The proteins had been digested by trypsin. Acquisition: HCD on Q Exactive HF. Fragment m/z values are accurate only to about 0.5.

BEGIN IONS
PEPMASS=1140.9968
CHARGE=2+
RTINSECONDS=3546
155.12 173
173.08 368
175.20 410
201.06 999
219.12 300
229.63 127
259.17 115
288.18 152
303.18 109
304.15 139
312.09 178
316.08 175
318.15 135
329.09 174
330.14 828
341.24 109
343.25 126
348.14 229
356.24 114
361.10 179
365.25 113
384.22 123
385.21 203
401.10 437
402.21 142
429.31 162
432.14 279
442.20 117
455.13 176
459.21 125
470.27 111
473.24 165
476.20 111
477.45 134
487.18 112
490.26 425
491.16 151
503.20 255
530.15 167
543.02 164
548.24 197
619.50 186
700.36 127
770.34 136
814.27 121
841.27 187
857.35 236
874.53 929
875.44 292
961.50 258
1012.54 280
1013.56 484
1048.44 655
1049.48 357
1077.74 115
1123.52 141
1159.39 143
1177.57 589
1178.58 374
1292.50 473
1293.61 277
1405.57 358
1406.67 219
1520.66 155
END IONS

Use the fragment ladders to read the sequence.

For the precursor at m/z 1140.9968 in charge state 2+, the neutral mass is 2279.979 Da.

The y ladder begins at 19.018 (water plus a proton) and is read from the C-terminus:
y1 175.20: +156.18 = R
y2 304.15: +128.95 = E
y3 490.26: +186.11 = W
y(n) 874.53: +384.27 = a gap (residues unknown)
y(n) 961.50: +86.97 = S
y(n) 1048.44: +86.94 = S
y(n) 1177.57: +129.13 = E
y(n) 1292.50: +114.93 = D
y(n) 1405.57: +113.07 = L/I
y(n) 1520.66: +115.09 = D
The whole peptide (MH+) lies 760.33 above the last y ion, matching a gap (residues unknown)

b ladder, starting at 1.007 for a proton, read from the N-terminus:
b2 201.06: +200.05 = a gap that fits A + E, or L/I + S, or T + V (order open)
b3 330.14: +129.08 = E
b4 401.10: +70.96 = A
b5 548.24: +147.14 = F

Across the two ladders, b 548.24 to the complement of y 1520.66: 213.09 = a gap that fits G + R, or N + V (order open)

Combined: <gap 200.05>EAF<gap 213.09>DLDESS<gap 384.27>WER. These steps give only the mass of each gap. L = Leu or Ile.

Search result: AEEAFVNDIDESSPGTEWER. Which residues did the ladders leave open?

AE weighs 200.080, for the gap of 200.05.
VN weighs 213.111, for the gap of 213.09.
PGTE weighs 384.164, for the gap of 384.27.
Whole peptide: calculated 2279.982 Da, measured 2279.979.

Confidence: 0.99
Fragment matches:
- y1, 175.20
- y2, 304.15
- y3, 490.26
- y7, 874.53
- y8, 961.50
- y9, 1048.44
- y10, 1177.57
- y11, 1292.50
- y12, 1405.57
- y13, 1520.66
- b2, 201.06
- b3, 330.14
- b4, 401.10
- b5, 548.24
- y3-NH3, 473.24
- y7-NH3, 857.35
- b3-H2O, 312.09
- b5-H2O, 530.15
- a2, 173.08
- b4 iso1, 402.21
- y3 iso1, 491.16
- y7 iso1, 875.44
- y9 iso1, 1049.48
- y10 iso1, 1178.58
- y11 iso1, 1293.61
- y12 iso1, 1406.67